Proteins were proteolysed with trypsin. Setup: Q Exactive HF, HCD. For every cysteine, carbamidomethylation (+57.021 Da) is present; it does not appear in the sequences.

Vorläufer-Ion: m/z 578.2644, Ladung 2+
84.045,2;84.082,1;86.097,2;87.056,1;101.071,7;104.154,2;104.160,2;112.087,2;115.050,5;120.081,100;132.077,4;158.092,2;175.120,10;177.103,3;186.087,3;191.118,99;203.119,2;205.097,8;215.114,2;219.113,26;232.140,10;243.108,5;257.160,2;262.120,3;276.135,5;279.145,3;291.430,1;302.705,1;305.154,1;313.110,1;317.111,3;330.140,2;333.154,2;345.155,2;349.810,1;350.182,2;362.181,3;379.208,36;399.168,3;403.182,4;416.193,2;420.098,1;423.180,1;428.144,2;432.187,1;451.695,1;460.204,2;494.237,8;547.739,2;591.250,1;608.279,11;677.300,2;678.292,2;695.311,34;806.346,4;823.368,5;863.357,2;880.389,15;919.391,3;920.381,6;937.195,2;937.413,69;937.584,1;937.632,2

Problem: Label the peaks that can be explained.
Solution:
y1+ +R	175.120
y2+ +G	232.140
y3+ +F	379.208
y4+ +D	494.237
y5+ +N	608.279
y6+ +S	695.311
y7+ +Q	823.368
y8+ +G	880.389
y9+ +G	937.413
b2+ +AF	219.113
b3+ +G	276.135
b4+ +G	333.154
y1-NH3+	158.092
y2-NH3+	215.114
y3-NH3+	362.181
y5-NH3+	591.250
y6-H2O+	677.300
y6-NH3+	678.292
y7-NH3+	806.346
y7-H2O++	403.182
y8-NH3+	863.357
y8-NH3++	432.187
y9-NH3+	920.381
y9-H2O++	460.204
a2+	191.118
int. GG	115.050
int. FG-CO	177.103
int. GQ	186.087
int. FG	205.097
int. GGQ	243.108
int. FGG	262.120
int. SND	317.111
int. QSN	330.140
imm(Q-NH3)	84.045
imm(N)	87.056
imm(Q)	101.071
imm(R-NH3)	112.087
imm(F)	120.081

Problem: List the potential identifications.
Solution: {"AFGGQSNDFGR": "firm"}

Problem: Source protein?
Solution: Succinate dehydrogenase [ubiquinone] flavoprotein subunit, mitochondrial (sdha-1, Q09508, Caenorhabditis elegans), residues 153 to 163 (shared; other genes: 1).

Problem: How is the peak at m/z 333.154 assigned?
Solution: m/z: 333.154 | Ion: b4+ | Description: the first 4 residues (AFGG), charge 1+

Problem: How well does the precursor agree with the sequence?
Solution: The mass error is +3.3 ppm, as the calculated m/z is 578.2625.

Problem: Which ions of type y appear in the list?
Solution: y1, y2, y3, y4, y5, y6, y7, y8 and y9.